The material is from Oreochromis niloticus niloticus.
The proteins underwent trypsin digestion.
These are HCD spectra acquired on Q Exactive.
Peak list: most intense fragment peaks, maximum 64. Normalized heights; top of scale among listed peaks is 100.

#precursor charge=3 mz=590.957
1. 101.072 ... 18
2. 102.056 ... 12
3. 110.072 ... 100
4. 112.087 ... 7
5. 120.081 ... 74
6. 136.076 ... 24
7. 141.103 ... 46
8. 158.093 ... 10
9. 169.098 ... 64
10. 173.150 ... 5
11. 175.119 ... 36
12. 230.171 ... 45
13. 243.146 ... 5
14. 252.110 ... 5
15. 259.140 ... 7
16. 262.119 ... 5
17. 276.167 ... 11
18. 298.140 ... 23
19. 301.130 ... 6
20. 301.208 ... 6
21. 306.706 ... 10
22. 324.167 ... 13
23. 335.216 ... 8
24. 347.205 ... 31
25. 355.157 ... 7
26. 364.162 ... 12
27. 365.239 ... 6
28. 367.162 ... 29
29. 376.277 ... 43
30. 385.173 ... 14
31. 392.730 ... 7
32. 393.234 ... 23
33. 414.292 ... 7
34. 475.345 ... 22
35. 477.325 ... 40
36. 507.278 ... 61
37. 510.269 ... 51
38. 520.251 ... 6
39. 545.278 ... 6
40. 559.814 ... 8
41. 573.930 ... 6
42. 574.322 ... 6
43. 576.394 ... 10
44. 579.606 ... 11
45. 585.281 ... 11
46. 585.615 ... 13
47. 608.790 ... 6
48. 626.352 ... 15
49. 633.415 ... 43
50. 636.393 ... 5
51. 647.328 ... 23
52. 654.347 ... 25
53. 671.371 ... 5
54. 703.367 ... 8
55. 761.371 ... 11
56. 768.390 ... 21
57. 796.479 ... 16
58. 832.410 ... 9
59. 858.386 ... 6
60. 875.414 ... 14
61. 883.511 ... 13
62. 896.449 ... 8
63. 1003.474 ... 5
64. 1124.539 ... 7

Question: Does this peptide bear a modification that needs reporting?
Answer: Yes, it carries a TMT 6/10/11-plex tag on the N-terminus.

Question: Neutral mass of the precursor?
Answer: It comes to 1769.849 Da, via (m/z − 1.00728) × 3.

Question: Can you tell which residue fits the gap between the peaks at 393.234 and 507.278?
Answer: It works out to 114.044, which fits asparagine (N) (residue mass 114.043).

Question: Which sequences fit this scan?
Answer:
1. (+229.16)-YNFNQNNHYATR: 0.99

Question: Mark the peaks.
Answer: 101.072 immonium Q, 110.072 immonium H, 112.087 immonium R-NH3, 120.081 immonium F, 136.076 immonium Y, 158.093 y1-NH3, 175.119 y1, 230.171 intact tag, 252.110 int. NH, 259.140 y2-NH3, 262.119 int. NF, 276.167 y2, 301.130 int. HY, 324.167 y5++, 347.205 y3, 365.239 a1, 393.234 b1, 507.278 b2, 510.269 y4, 585.281 precursor-NH3+++, 585.615 precursor-NH3+++ 13C, 626.352 a3, 647.328 y5, 654.347 b3, 761.371 y6, 768.390 b4, 858.386 y7-NH3, 875.414 y7, 896.449 b5, 1003.474 y8, 1124.539 b7

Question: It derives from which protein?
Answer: Complement C3 (LOC100700974, A0A669DMD7), residues 1291 to 1302 (not unique: other genes encoding it, 2).